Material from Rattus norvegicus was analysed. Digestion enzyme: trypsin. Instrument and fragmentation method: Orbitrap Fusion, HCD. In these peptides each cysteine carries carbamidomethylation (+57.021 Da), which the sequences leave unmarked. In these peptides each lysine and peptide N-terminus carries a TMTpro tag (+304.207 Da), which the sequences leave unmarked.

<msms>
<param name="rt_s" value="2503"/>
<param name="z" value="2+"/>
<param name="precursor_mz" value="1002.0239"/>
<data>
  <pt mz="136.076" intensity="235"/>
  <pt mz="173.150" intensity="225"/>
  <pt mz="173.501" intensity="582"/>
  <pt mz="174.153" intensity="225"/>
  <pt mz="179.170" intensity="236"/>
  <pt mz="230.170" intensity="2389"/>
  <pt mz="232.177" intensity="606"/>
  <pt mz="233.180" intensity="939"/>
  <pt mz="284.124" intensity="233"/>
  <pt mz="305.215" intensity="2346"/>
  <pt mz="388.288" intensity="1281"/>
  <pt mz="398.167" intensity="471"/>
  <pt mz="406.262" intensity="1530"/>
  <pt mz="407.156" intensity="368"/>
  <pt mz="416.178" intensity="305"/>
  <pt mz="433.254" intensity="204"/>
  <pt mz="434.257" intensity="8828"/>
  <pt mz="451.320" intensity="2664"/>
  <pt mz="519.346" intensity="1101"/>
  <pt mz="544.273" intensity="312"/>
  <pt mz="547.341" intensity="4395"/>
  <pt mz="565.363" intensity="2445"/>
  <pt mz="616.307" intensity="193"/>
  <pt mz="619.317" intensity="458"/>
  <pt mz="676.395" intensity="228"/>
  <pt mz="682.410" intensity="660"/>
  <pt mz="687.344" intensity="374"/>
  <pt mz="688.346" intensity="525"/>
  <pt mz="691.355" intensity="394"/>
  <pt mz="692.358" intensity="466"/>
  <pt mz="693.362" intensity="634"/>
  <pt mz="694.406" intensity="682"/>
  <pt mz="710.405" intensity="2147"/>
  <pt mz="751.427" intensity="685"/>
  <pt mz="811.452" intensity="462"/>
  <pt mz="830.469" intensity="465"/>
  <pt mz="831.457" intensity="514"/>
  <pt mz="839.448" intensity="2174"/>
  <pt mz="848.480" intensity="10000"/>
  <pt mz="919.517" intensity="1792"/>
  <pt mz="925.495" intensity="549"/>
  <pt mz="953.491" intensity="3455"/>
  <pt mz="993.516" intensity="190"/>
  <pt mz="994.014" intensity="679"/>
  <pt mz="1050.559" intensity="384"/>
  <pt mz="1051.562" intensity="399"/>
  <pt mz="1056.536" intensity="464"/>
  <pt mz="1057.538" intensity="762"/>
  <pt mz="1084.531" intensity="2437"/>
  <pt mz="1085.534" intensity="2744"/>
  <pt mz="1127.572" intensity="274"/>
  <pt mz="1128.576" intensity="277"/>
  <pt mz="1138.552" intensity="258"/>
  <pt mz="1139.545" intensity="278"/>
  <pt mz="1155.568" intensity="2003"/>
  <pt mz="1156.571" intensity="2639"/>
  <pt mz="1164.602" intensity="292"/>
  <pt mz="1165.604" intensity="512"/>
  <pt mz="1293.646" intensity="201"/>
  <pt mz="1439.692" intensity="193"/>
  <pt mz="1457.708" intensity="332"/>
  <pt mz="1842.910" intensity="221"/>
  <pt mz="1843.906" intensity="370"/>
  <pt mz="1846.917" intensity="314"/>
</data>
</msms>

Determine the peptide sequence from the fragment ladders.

Precursor (2+) at m/z 1002.0239: neutral mass 2002.033 Da.

In the y series, reading runs from the C-terminus and begins at water plus a proton (19.018):
y1 451.320: +432.302 = K(+304.21)
y2 565.363: +114.043 = N
y3 694.406: +129.043 = E
y4 751.427: +57.021 = G
y5 848.480: +97.053 = P
y6 919.517: +71.037 = A
y7 1050.559: +131.042 = M
y8 1164.602: +114.043 = N
y9 1293.646: +129.044 = E
Whole peptide (MH+) minus the last y ion: 709.39 = a gap of unknown composition

Take a proton (1.007) as the start and read the b series from the N-terminus:
b1 434.257: +433.250 = E with the terminal +304.21
b2 547.341: +113.084 = L/I
b3 710.405: +163.064 = Y
b4 839.448: +129.043 = E
b5 953.491: +114.043 = N
b6 1084.531: +131.040 = M
b7 1155.568: +71.037 = A

Calculated mass 2002.033 Da; matched peptide EIYENMAPGENK. The steps do not tell L from I, so the letters chosen there are not shown by the ladders.

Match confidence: 99%
Explained peaks:
136.076  Y immonium
284.124  int. PGE
305.215  whole tag
398.167  int. PGEN
406.262  a1
407.156  int. YEN
434.257  b1
451.320  y1
519.346  a2
547.341  b2
565.363  y2
676.395  y3-H2O
682.410  a3
694.406  y3
710.405  b3
751.427  y4
811.452  a4
830.469  y5-H2O
831.457  y5-NH3
839.448  b4
848.480  y5
919.517  y6
925.495  a5
953.491  b5
993.516  precursor-NH3 2+
1050.559  y7
1051.562  y7 isotope
1056.536  a6
1084.531  b6
1085.534  b6 isotope
1127.572  a7
1128.576  a7 isotope
1138.552  b7-NH3
1155.568  b7
1156.571  b7 isotope
1164.602  y8
1293.646  y9
1439.692  y10-NH3